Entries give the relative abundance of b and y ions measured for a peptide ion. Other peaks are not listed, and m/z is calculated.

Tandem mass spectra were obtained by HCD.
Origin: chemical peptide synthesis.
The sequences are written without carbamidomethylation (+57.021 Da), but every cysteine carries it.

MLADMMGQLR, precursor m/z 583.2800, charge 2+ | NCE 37
175.1190 → 16 (y1)
245.1318 → 32 (b2)
288.2030 → 5 (y2)
316.1689 → 7 (b3)
416.2616 → 3 (y3)
431.1959 → 5 (b4)
473.2831 → 26 (y4)
562.2364 → 1 (b5)
604.3235 → 30 (y5)
735.3640 → 56 (y6)
850.3910 → 40 (y7)
921.4281 → 100 (y8)
1034.5122 → 15 (y9)

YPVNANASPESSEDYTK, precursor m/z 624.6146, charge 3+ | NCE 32
147.1128 → 14 (y1)
248.1605 → 12 (y2)
261.1234 → 14 (b2)
411.2238 → 10 (y3)
474.2347 → 22 (b4)
526.2507 → 10 (y4)
528.2300 → 49 (y9(2+))
545.2719 → 35 (b5)
659.3148 → 92 (b6)
730.3519 → 100 (b7)
742.3254 → 14 (y6)
817.3839 → 47 (b8)
829.3574 → 49 (y7)
958.4000 → 27 (y8)
1055.4528 → 59 (y9)

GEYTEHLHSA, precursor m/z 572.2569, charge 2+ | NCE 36
177.0870 → 40 (y2)
187.0713 → 65 (b2)
282.6481 → 7 (y5(2+))
314.1459 → 100 (y3)
347.1694 → 6 (y6(2+))
350.1347 → 17 (b3)
397.6932 → 16 (y7(2+))
427.2299 → 28 (y4)
451.1823 → 5 (b4)
479.2249 → 14 (y8(2+))
484.2170 → 6 (b8(2+))
564.2889 → 35 (y5)
693.3315 → 28 (y6)
717.2839 → 13 (b6)
794.3792 → 46 (y7)
830.3679 → 12 (b7)
957.4424 → 23 (y8)

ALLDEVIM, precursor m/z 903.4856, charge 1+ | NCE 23
185.1284 → 1 (b2)
263.1424 → 2 (y2)
298.2125 → 2 (b3)
413.2395 → 7 (b4)
491.2534 → 1 (y4)
542.2820 → 19 (b5)
606.2803 → 1 (y5)
641.3505 → 100 (b6)
719.3644 → 2 (y6)
754.4345 → 49 (b7)

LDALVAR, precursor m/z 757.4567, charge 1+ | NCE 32
175.1190 → 55 (y1)
246.1561 → 8 (y2)
300.1554 → 100 (b3)
345.2245 → 4 (y3)
413.2395 → 99 (b4)
458.3085 → 5 (y4)
512.3079 → 30 (b5)
583.3450 → 3 (b6)

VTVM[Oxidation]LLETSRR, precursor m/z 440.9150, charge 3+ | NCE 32
175.1190 → 37 (y1)
201.1234 → 51 (b2)
260.1535 → 11 (y4(2+))
324.6748 → 3 (y5(2+))
381.2169 → 23 (y6(2+))
437.7589 → 69 (y7(2+))
511.2766 → 100 (y8(2+))
519.2997 → 17 (y4)
560.8108 → 89 (y9(2+))
611.3347 → 97 (y10(2+))
648.3423 → 11 (y5)
761.4265 → 11 (y6)
874.5105 → 9 (y7)

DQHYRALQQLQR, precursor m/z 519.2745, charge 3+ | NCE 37
175.1190 → 86 (y1)
244.0928 → 7 (b2)
303.1775 → 13 (y2)
350.6617 → 11 (b5(2+))
381.1517 → 7 (b3)
386.1803 → 11 (b6(2+))
416.2616 → 20 (y3)
442.7223 → 4 (b7(2+))
544.3202 → 27 (y4)
588.3358 → 93 (y9(2+))
656.8653 → 100 (y10(2+))
672.3787 → 26 (y5)
785.4628 → 8 (y6)
856.4999 → 14 (y7)
884.4373 → 4 (b7)

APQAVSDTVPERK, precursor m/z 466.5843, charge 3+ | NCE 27
169.0972 → 5 (b2)
265.1583 → 28 (y4(2+))
297.1557 → 4 (b3)
303.2139 → 2 (y2)
314.6925 → 2 (y5(2+))
365.2163 → 3 (y6(2+))
368.1928 → 3 (b4)
432.2565 → 2 (y3)
466.2458 → 6 (y8(2+))
467.2613 → 9 (b5)
515.7800 → 5 (y9(2+))
529.3093 → 100 (y4)
551.2986 → 12 (y10(2+))
554.2933 → 2 (b6)
615.3279 → 12 (y11(2+))
628.3777 → 3 (y5)
663.8542 → 5 (y12(2+))
669.3203 → 7 (b7)
729.4254 → 2 (y6)
770.3679 → 15 (b8)
844.4523 → 1 (y7)
931.4843 → 4 (y8)
1030.5527 → 1 (y9)

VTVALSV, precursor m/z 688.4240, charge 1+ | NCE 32
118.0863 → 6 (y1)
201.1234 → 54 (b2)
205.1183 → 90 (y2)
371.2289 → 100 (b4)
484.3130 → 21 (b5)
571.3450 → 7 (b6)
589.3555 → 4 (y6)

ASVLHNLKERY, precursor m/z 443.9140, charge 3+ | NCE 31
159.0764 → 15 (b2)
182.0812 → 2 (y1)
258.1448 → 2 (b3)
338.1823 → 6 (y2)
354.7056 → 1 (y5(2+))
411.7271 → 7 (y6(2+))
467.2249 → 11 (y3)
480.2565 → 100 (y7(2+))
536.7985 → 84 (y8(2+))
586.3328 → 39 (y9(2+))
595.3198 → 14 (y4)
622.3307 → 2 (b6)
629.8488 → 54 (y10(2+))
708.4039 → 13 (y5)
822.4468 → 43 (y6)
959.5057 → 12 (y7)
1072.5898 → 3 (y8)

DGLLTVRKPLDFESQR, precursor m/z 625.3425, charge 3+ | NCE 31
173.0557 → 4 (b2)
175.1190 → 9 (y1)
286.1397 → 27 (b3)
390.2096 → 9 (y3)
399.2238 → 3 (b4)
496.2458 → 4 (y8(2+))
519.2521 → 6 (y4)
604.8535 → 4 (b11(2+))
638.3439 → 8 (y10(2+))
666.3206 → 26 (y5)
687.8781 → 19 (y11(2+))
738.4019 → 100 (y12(2+))
755.4410 → 2 (b7)
781.3475 → 19 (y6)
786.4250 → 6 (b14(2+))
794.9439 → 90 (y13(2+))
851.4860 → 7 (y14(2+))
879.9967 → 4 (y15(2+))
883.5359 → 7 (b8)
894.4316 → 6 (y7)
991.4843 → 9 (y8)
1119.5793 → 3 (y9)